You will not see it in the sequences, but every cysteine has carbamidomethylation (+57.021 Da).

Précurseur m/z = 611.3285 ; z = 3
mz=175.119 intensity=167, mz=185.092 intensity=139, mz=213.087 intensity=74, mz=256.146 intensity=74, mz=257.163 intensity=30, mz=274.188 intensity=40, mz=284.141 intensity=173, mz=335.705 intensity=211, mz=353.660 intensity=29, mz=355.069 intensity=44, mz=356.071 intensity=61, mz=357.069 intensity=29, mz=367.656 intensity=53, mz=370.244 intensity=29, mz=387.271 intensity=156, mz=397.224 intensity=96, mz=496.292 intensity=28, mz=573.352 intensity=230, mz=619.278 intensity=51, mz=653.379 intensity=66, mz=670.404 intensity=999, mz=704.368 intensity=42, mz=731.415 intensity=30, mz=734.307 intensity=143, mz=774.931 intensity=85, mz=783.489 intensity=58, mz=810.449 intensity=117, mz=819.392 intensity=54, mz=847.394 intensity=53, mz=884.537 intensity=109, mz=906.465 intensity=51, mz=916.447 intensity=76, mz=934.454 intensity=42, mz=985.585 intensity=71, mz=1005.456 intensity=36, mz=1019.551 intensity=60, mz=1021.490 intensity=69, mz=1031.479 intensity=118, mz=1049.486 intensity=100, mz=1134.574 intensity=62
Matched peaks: nothing assigned
Peptide: unidentified
Neutral mass: 1830.964 Da

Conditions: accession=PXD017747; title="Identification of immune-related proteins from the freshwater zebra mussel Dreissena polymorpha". Species: Dreissena polymorpha. Digestion: trypsin. Mass spectrometer: Q Exactive HF.